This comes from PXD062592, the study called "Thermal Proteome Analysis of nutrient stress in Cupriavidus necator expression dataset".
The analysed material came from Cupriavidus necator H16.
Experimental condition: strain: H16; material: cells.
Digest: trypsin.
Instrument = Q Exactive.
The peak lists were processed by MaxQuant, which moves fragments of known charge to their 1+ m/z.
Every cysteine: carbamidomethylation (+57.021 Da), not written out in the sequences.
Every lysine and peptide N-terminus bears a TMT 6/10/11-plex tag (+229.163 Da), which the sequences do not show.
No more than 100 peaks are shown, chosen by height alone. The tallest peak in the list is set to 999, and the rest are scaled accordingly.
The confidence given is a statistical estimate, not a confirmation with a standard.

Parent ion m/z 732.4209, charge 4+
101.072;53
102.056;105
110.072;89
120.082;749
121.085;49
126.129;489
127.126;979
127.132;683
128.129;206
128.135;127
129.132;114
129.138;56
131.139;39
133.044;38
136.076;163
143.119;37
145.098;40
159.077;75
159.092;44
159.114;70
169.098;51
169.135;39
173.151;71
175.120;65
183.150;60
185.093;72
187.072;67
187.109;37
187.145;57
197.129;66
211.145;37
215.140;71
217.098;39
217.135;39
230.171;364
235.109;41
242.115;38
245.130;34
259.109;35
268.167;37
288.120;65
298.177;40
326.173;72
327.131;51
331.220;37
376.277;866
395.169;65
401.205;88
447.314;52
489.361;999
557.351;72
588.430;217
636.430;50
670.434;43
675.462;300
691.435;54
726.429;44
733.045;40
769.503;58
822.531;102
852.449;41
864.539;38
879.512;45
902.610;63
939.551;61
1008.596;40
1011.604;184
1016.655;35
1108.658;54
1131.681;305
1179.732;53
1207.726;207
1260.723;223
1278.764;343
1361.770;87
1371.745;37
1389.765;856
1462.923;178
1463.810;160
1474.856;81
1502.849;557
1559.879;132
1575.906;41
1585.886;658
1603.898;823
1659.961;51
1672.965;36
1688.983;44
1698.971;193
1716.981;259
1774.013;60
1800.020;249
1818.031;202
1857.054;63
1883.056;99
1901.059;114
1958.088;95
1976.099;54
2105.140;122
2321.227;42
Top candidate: TLTKNDEEITLTTGEFSVLK
Match confidence: 0.99
Calculated mass: 2925.6519 Da; Intensity explained: 78%; Bonds covered: 17 of 19; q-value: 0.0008; Source protein: Response regulator, OmpR-family (ompR, Q0KBM3); Residues: 153-172; Taxon: Cupriavidus necator; Residues the ladder does not order: L2-K4
What each peak is:
- imm E, 102.056
- imm F, 120.082
- imm F M+1, 121.085
- reporter ion, 126.129
- reporter ion, 127.126
- reporter ion, 127.132
- reporter ion, 128.129
- reporter ion, 128.135
- reporter ion, 129.132
- reporter ion, 129.138
- reporter ion, 131.139
- TG internal, 159.077
- SV-CO internal, 159.114
- SV-H2O internal, 169.098
- GE internal, 187.072
- SV internal, 187.109
- LT-CO internal, 187.145
- LT-H2O internal, 197.129
- LT internal, 215.140
- FS-H2O internal, 217.098
- tag ion, 230.171
- FS internal, 235.109
- TGE internal, 288.120
- b1, 331.220
- y1, 376.277
- y2, 489.361
- y3, 588.430
- y4, 675.462
- y5, 822.531
- b4, 902.610
- y7, 1008.596
- b5, 1016.655
- b6, 1131.681
- b7, 1260.723
- a8, 1361.770
- b8-H2O, 1371.745
- b8, 1389.765
- a9, 1474.856
- b9, 1502.849
- a10, 1575.906
- b10-H2O, 1585.886
- b10, 1603.898
- a11, 1688.983
- b11-H2O, 1698.971
- b11, 1716.981
- b12-H2O, 1800.020
- b12, 1818.031
- b13-H2O, 1901.059
- b14-H2O, 1958.088
- b14, 1976.099
- b15, 2105.140
- b17-H2O, 2321.227